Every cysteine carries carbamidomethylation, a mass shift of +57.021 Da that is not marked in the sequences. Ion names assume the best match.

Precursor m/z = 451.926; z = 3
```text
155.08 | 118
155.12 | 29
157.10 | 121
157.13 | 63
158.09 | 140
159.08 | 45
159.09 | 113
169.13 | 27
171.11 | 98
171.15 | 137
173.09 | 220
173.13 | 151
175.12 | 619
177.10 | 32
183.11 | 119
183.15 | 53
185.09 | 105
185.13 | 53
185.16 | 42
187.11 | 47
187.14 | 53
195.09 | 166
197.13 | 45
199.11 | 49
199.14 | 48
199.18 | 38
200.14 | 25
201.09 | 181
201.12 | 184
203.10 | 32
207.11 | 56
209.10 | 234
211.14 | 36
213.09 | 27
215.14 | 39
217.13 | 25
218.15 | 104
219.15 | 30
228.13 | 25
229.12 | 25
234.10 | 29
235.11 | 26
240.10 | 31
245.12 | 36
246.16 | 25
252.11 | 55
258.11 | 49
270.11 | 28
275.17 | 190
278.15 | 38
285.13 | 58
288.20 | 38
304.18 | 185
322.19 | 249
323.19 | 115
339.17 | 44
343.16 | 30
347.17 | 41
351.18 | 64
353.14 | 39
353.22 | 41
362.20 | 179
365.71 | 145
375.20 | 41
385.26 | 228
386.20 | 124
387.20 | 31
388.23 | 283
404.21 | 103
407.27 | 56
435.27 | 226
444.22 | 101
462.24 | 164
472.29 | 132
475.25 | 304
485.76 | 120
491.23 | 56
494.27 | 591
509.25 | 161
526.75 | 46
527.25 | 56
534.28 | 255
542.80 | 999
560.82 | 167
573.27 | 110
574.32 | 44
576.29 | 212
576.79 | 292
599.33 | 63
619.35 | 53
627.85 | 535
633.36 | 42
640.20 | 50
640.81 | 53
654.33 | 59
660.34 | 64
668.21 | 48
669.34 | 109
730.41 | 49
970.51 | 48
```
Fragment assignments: 175.12 -> y_1; 472.29 -> y_4; 619.35 -> y_5; 388.23 -> y_6^2; 494.27 -> y_8^2; 542.80 -> y_9^2; 362.20 -> y_9^3; 599.33 -> y_10^2; 627.85 -> y_11^2; 157.10 -> b_2; 158.09 -> y_1-NH3; 245.12 -> y_2-NH3; 228.13 -> y_4-NH3^2; 970.51 -> y_8-NH3; 485.76 -> y_8-NH3^2; 534.28 -> y_9-NH3^2
Peptide candidates:
1. VGLPPDRFPLSR (almost certain)
Calculated monoisotopic mass: 1352.7565 Da; Intensity explained: 36%; Bonds covered: 8 of 11; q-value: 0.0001; Taxon: Ruegeria pomeroyi; Observed mass: 1352.756 Da

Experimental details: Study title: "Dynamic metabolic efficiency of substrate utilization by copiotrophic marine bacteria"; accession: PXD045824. Species listed for the study: Alteromonas macleodii and Ruegeria pomeroyi DSS-3. Experimental condition: strain: DSS-3; material: cells; medium: acetate. The protease here was trypsin. Mass spectrometer: Orbitrap Fusion.